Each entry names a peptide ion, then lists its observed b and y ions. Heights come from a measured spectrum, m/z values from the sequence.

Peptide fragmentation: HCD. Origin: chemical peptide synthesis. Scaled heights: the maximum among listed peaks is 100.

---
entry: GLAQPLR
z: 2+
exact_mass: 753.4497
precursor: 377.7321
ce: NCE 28
mz: [171.113,175.119,242.150,288.203,385.256,513.314,584.352]
abundance: [38,16,9,2,100,29,95]
label: ["b2","y1","b3","y2","y3","y4","y5"]

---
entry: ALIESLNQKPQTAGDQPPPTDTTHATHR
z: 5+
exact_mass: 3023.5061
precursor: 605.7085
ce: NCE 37
mz: [175.119,185.128,207.116,298.213,311.164,312.178,361.688,379.520,411.871,412.212,413.226,427.255,444.221,469.726,484.263,514.287,520.249,525.250,568.776,617.302,621.322,665.829,722.369,741.414,823.417,869.473,938.444,1014.480,1039.492,1136.544,1222.679,1233.597,1330.650]
abundance: [18,35,1,10,8,2,2,3,16,15,12,4,12,6,19,3,11,5,61,100,16,25,10,1,13,1,8,1,8,19,1,8,2]
label: ["y1","b2","y3^2","b3","y5^2","y2","y6^2","y10^3","y11^3","y7^2","y3","b4","y12^3","y8^2","y4","b5","y9^2","y14^3","y10^2","y11^2","y5","y12^2","y6","b7","y7","b8","y8","y19^2","y9","y10","b11","y11","y12"]

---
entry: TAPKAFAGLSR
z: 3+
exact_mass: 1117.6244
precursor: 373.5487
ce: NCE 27
mz: [173.092,175.119,188.121,216.632,252.150,262.151,308.676,325.685,425.251,432.257,469.277,473.777,503.294,509.296,616.345,650.362,687.382,721.399,744.404,849.494]
abundance: [54,8,3,1,1,28,1,1,40,60,2,88,32,8,4,36,1,100,1,14]
label: ["b2","y1","y3^2","y4^2","y5^2","y2","b6^2","y6^2","y8^2","y4","b5","y9^2","y5","y10^2","b6","y6","b7","y7","b8","y8"]

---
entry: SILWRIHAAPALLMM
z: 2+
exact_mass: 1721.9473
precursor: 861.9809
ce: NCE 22
mz: [150.058,281.099,507.267,524.806,608.851,665.393,675.357,705.381,721.935,746.394,761.923,787.455,817.431,906.531,977.568,1048.605]
abundance: [3,6,3,4,11,43,20,3,100,7,7,55,4,4,11,22]
label: ["y1","y2","y4","b9^2","b11^2","b12^2","y6","y12^2","b13^2","y7","y13^2","b14^2","y8","b7","b8","b9"]